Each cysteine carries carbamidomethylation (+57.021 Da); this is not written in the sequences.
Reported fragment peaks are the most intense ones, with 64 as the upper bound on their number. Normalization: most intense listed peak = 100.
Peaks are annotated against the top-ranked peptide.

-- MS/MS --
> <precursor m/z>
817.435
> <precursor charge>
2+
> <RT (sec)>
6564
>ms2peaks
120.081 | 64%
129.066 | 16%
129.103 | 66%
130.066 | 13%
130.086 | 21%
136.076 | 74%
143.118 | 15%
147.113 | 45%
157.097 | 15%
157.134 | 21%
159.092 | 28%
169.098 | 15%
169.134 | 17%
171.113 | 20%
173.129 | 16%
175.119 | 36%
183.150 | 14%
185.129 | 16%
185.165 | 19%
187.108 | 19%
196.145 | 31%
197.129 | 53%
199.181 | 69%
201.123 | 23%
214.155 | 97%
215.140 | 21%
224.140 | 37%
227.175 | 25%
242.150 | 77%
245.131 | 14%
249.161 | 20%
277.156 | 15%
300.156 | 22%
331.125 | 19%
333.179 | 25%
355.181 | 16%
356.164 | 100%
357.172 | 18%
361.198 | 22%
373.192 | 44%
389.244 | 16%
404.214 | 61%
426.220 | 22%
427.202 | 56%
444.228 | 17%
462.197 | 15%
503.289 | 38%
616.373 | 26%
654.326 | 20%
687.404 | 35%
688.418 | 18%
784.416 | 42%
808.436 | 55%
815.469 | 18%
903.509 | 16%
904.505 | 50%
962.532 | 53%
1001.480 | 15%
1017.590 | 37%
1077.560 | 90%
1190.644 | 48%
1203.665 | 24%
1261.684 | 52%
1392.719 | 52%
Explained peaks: 120.081 (imm F) | 129.066 (AG internal) | 129.103 (y1-H2O) | 130.086 (y1-NH3) | 143.118 (VA-CO internal) | 147.113 (y1) | 157.134 (AL-CO internal) | 171.113 (VA internal) | 185.129 (AL internal) | 214.155 (a2) | 224.140 (b2-H2O) | 242.150 (b2) | 245.131 (LM internal) | 300.156 (ALD internal) | 333.179 (y3) | 355.181 (b3-H2O) | 356.164 (b3-NH3) | 373.192 (b3) | 404.214 (y4) | 426.220 (b4-H2O) | 427.202 (b4-NH3) | 444.228 (b4) | 462.197 (DFQA internal) | 503.289 (y5) | 616.373 (y6) | 654.326 (b6-H2O) | 687.404 (y7) | 808.436 (parent-H2O²⁺) | 815.469 (y8) | 962.532 (y9) | 1001.480 (b9-NH3) | 1077.560 (y10) | 1190.644 (y11) | 1261.684 (y12) | 1392.719 (y13)
Shortlist:
- QLMALDFQALVAGEK	99%
Modifications: none | Formula: C73H120N18O22S | Monoisotopic mass: 1632.8545 Da | Neutral mass: 1632.855 Da | Order not shown by the fragments: Q1-L2, G13-E14

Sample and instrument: Digestion: trypsin.